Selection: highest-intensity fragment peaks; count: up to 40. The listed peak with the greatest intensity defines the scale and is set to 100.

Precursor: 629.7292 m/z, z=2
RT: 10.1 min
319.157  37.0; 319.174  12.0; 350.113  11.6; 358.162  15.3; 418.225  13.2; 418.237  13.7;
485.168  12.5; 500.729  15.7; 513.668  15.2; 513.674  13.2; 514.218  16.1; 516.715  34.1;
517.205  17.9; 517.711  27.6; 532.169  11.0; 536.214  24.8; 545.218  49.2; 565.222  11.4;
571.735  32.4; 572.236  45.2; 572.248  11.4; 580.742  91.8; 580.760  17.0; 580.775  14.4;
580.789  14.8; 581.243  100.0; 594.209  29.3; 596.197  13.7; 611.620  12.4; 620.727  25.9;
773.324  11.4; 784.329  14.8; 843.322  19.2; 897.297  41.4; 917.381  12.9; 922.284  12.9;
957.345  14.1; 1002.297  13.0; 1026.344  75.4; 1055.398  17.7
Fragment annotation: 319.157 y3; 358.162 int(EEV); 418.225 y4; 485.168 b6-H3PO4; 516.715 y10-H3PO4^2; 545.218 y11-H3PO4^2; 580.742 precursor-H3PO4^2; 594.209 y11^2; 620.727 precursor-H2O^2; 773.324 y7-H2O; 917.381 y9-H3PO4; 922.284 b9-H2O; 957.345 b10-H3PO4
Shortlist:
#1 AGDGS(ph)DEEVDGK (99%)
Mods: phosphorylation on S5
Elemental formula: C45H72N13O27P
Mass error: +3.2 ppm
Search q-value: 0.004
Protein match: Myosin-9 (MYH9, P35579)
Residues: 1939-1950
Taxon: Homo sapiens
Neutral mass: 1257.444 Da
Peptide ends: one end was not made by the enzyme
Residues the ladder does not order: G2-E8, D10-K12

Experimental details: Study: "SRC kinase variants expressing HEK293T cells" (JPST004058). The biological source of the sample is Homo sapiens. Experimental condition: strain: HEK293T; material: cell lysate; extract: TiO2 phosphopeptide enrichment; genotype: GFP only (control). The digesting enzyme was trypsin.